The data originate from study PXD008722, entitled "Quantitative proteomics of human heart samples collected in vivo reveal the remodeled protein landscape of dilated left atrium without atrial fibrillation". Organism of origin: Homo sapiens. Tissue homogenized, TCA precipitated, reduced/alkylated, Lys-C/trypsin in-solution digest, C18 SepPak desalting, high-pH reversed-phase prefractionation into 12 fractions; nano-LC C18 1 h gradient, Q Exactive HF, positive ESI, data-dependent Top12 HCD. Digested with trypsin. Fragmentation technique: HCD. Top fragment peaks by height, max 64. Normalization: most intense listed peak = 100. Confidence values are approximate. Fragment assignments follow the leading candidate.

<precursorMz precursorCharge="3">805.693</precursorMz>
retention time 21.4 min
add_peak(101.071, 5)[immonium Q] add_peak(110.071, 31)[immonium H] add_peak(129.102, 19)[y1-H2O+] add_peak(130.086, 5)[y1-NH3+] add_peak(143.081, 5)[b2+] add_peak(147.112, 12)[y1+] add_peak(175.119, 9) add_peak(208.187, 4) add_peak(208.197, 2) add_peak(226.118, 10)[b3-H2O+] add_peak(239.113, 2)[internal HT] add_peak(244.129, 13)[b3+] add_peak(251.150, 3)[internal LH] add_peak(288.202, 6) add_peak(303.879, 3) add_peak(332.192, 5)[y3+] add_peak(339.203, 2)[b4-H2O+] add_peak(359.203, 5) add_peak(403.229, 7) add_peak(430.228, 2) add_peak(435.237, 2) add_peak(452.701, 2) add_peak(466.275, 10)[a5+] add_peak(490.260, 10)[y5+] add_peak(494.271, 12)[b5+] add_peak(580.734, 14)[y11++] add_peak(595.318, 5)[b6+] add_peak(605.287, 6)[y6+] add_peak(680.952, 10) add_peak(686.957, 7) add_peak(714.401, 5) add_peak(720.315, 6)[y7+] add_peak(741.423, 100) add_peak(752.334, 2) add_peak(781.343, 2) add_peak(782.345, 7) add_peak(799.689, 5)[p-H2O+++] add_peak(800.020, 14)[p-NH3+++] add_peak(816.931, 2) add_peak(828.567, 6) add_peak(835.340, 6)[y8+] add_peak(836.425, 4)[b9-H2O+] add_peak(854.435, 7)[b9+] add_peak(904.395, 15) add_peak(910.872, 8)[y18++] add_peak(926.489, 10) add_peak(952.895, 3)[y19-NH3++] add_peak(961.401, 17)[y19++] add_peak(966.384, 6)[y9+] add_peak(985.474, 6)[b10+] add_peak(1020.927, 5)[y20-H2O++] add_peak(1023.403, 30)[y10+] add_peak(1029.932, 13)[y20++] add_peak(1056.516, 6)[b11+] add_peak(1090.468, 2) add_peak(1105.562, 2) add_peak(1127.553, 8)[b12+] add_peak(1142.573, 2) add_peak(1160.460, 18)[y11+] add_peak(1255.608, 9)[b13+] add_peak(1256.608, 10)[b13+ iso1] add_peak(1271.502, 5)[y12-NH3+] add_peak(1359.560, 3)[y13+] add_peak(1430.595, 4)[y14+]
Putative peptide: AATLHTSTAMAAQHGMDDDGTGQK, probability 0.99
PTMs: none
Calculated mass: 2414.0591 Da
Cleavages seen: 18 of 23
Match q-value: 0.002
Source protein: Gelsolin (GSN, P06396)
Position in protein: 424-447
Observed mass: 2414.057 Da
Cleavage: one end was not made by the enzyme
Stretches of unproven order: S7-A9, G20-T21, G22-Q23